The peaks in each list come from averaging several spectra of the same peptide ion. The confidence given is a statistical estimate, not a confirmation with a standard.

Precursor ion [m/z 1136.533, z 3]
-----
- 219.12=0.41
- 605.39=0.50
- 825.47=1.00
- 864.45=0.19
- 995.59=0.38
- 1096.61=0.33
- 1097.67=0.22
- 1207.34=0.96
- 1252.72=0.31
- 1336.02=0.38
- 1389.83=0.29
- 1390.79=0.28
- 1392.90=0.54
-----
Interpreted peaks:
- b2, 219.12
- y6, 605.39
- y8 or b7, 825.47
- b8-18, 864.45
- y10 or b9, 995.59
- y11, 1096.61
- y11 isotope, 1097.67
- y24^2 or b23^2, 1207.34
- y13, 1252.72
- y27^2, 1336.02
- y14, 1389.83
- y14 isotope, 1390.79
- y28^2, 1392.90
Rank 1: AFQ[Deamidated]LYNSGIFTGTC[Carbamidomethyl]GTALDHGVTAVGYGTENGK - 55%; alternatively AFQLYN[Deamidated]SGIFTGTC[Carbamidomethyl]GTALDHGVTAVGYGTENGK - 35%

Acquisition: The biological source of the sample is Zea mays. Fragmentation method: HCD. Fragment m/z values are accurate only to about 0.5.